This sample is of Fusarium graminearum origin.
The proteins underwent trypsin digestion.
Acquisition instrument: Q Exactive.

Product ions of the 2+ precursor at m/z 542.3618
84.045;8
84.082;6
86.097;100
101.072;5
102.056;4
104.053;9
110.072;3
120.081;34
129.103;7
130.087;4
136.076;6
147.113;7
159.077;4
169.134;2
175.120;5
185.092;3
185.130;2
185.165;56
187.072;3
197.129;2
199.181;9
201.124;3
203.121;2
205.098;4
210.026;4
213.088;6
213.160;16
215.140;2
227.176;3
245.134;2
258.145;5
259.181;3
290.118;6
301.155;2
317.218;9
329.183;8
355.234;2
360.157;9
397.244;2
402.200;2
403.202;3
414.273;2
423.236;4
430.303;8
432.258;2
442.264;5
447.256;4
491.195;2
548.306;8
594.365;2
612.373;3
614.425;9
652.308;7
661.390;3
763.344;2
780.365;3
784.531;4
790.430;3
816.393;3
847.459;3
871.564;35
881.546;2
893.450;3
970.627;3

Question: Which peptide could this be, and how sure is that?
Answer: {"LVSGIALLGLK": "firm, 99%"}

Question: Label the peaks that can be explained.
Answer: 147.113: y1+ +K; 317.218: y3+ +GL; 430.303: y4+ +L; 614.425: y6+ +AL; 784.531: y8+ +GI; 871.564: y9+ +S; 970.627: y10+ +V; 213.160: b2+ +LV; 129.103: y1-H2O+; 130.087: y1-NH3+; 185.165: a2+; 185.130: internal IA; 199.181: internal LL-CO; 227.176: internal LL; 258.145: internal SGI; 329.183: internal SGIA; 355.234: internal GIAL; 84.082: K-NH3 immonium; 86.097: L/I immonium
Looks chimeric with: TGMIMVFGEITTQAK [z=3] - 159.077: b2+; 290.118: b3+; 403.202: b4+; 447.256: y4+; 548.306: y5+; 661.390: y6+; 790.430: y7+; 847.459: y8+